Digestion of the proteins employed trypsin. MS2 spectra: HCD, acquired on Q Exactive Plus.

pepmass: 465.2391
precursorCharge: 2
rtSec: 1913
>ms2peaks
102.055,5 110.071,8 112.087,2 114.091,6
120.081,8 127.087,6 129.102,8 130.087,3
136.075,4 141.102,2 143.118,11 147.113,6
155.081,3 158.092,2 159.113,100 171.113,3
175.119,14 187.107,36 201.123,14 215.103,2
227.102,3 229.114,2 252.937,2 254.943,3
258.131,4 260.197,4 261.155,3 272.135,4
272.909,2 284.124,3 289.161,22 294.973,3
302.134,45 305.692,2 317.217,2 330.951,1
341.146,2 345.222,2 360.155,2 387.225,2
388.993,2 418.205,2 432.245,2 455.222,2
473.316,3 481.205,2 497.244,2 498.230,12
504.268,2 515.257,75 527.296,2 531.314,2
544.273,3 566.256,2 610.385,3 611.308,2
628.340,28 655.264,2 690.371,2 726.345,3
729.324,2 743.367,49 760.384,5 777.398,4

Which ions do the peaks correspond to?
y1 +R = 175.119; y2 +N = 289.161; y3 +E = 418.205; y4 +P = 515.257; y4^2+ = 258.131; y5 +I = 628.340; y6 +D = 743.367; b2 +SV = 187.107; b3 +D = 302.134; y1-NH3 = 158.092; y2-NH3 = 272.135; y4-H2O = 497.244; y4-NH3 = 498.230; y5-NH3 = 611.308; y6-NH3 = 726.345; b3-H2O = 284.124; a2 = 159.113; VD internal = 215.103; PE internal = 227.102; PEN internal = 341.146; imm E = 102.055; imm R-NH3 = 112.087

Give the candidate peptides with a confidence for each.
SVDIPENR
Reliability: confident, 99%

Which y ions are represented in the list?
y1, y2, y3, y4, y5 and y6.

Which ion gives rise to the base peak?
The ion a2 accounts for m/z 159.113: the first 2 residues (SV), charge 1+, minus CO.

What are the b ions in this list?
b2 and b3.

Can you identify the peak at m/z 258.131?
m/z 258.131 = y4^2+; the last 4 residues (PENR), charge 2+.